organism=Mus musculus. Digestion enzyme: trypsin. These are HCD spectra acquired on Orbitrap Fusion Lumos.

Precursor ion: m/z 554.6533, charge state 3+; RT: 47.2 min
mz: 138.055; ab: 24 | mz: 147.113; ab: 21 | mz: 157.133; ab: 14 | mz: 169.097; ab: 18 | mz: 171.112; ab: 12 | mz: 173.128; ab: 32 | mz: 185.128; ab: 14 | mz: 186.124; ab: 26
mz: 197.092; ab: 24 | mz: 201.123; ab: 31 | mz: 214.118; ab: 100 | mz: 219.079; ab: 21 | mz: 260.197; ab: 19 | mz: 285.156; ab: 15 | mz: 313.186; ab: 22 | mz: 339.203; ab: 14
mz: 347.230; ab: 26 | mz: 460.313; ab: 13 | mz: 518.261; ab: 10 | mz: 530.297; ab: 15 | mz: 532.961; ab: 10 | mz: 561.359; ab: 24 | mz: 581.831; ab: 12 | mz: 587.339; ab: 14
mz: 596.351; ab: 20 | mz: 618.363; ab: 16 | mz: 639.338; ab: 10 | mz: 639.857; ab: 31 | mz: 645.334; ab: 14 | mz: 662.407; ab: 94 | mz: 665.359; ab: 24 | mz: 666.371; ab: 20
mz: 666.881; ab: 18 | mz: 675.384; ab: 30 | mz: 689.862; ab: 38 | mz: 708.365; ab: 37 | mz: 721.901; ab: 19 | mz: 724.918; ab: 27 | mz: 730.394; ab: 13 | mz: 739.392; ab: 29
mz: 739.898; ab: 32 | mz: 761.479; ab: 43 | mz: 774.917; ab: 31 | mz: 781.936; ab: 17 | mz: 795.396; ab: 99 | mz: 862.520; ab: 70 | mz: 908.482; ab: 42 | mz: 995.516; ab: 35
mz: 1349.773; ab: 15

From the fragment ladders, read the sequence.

With a charge of 3+, the precursor at m/z 554.6533 amounts to 1660.938 Da as a neutral molecule.

In the y series, reading runs from the C-terminus and begins at water plus a proton (19.018):
y1 147.113: +128.095 = K
y2 260.197: +113.084 = L/I
y3 347.230: +87.033 = S
y4 460.313: +113.083 = L/I
y5 561.359: +101.046 = T
y6 662.407: +101.048 = T
y7 761.479: +99.072 = V
y8 862.520: +101.041 = T
y ion 1349.773: +487.253 = a gap that this step does not resolve
From: last y ion; to: whole peptide (MH+); difference: 312.17 = a gap that this step does not resolve

b ladder (N-terminus first), start = proton (1.007):
b2 214.118: +213.111 = possibly G + R, or N + V
b3 313.186: +99.068 = V

Partial sequence: [213.111]V[487.253]TVTTLSLK. Read L as L or I.

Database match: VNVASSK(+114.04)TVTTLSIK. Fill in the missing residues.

- VN: calculated 213.111, observed 213.111
- ASSK(+114.04): calculated 487.239, observed 487.253
Its calculated mass is 1660.936 Da, and the precursor gives 1660.938.

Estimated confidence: 0.99
Ion assignments: 214.118 b2; 662.407 y6; 862.520 y8; 761.479 y7; 173.128 int(TV-CO); 639.857 y11++; 201.123 int(TV); 675.384 y12++; 724.918 y13++; 186.124 a2; 347.230 y3; 197.092 b2-NH3; 561.359 y5; 313.186 b3; 147.113 y1; 596.351 y10++; 666.371 y12-H2O++; 260.197 y2; 781.936 y14++; 1349.773 y12; 285.156 int(NVA); 587.339 y10-H2O++; 460.313 y4; 171.112 int(VA)